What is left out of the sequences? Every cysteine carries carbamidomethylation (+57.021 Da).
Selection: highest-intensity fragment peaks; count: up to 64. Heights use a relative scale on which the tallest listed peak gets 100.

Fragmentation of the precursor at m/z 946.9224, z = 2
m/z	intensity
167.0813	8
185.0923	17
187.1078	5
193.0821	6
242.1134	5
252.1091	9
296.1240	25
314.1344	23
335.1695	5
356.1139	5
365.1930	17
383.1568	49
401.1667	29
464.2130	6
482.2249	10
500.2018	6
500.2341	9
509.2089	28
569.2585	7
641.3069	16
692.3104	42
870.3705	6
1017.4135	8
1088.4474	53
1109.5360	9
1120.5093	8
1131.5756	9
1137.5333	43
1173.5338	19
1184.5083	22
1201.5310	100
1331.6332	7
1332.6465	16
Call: HNLFEDNM(ox)ALPSESVSS (confidence 99%)
Modifications: oxidation on M8 | Elemental formula: C79H121N21O31S | Monoisotopic mass: 1891.8258 Da | Precursor mass error: +2.3 ppm | Share of listed intensity explained: 78% | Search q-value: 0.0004 | Source protein: Protein Niban 1 (Niban1, Q3UW53) | Residues the ladder does not order: H1-N2, F4-E5, D6-N7, P11-V15
Assigned peaks:
193.0821  y2
692.3104  y7
252.1091  b2
365.1930  b3
641.3069  b5
870.3705  b7
1017.4135  b8
509.2089  b8++
1088.4474  b9
1201.5310  b10
500.2018  b8-H2O++
1137.5333  b10-CH4SO
1184.5083  b10-NH3
1173.5338  a10
167.0813  internal PS-H2O
185.0923  internal PS
187.1078  internal SV
296.1240  internal PSE-H2O
314.1344  internal PSE
401.1667  internal PSES
500.2341  internal PSESV

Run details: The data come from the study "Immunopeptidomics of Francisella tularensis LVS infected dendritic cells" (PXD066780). The workflow contained no protease digestion step. The experiment used Q Exactive as its mass spectrometer.